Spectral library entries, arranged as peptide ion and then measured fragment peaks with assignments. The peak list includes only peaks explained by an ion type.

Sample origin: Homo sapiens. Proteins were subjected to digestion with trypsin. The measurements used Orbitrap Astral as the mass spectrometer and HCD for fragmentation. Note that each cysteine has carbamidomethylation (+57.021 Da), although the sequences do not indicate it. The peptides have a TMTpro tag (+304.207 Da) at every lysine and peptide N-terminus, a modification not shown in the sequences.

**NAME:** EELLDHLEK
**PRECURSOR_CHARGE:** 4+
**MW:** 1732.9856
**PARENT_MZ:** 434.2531
110.071 | 24 Imm-H
225.097 | 14 internal-DH-CO
253.094 | 55 internal-DH
305.214 | 43 cleaved tag
366.176 | 46 internal-LDH
406.261 | 37 a1
415.757 | 49 y4++
451.321 | 36 y1
464.268 | 9 y5-H2O++
473.271 | 16 y5++
479.263 | 11 internal-LLDH
520.804 | 30 y6-H2O++
529.811 | 70 y6++
535.303 | 15 a2
545.287 | 8 b2-H2O
562.352 | 16 y2-H2O
563.298 | 100 b2
580.361 | 44 y2
586.354 | 31 y7++
676.381 | 24 b3
693.445 | 33 y3
//
Estimated probability: 99%

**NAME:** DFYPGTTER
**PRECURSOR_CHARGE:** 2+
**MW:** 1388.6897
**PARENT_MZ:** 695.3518
136.075 | 7 Imm-Y
175.119 | 77 y1
256.128 | 8 internal-PGT
420.238 | 49 b1
506.255 | 10 y4
539.313 | 23 a2
567.311 | 16 b2
643.304 | 40 y6-NH3
660.329 | 35 y6
702.376 | 17 a3
730.374 | 29 b3
970.463 | 100 y8
//
Estimated probability: 98%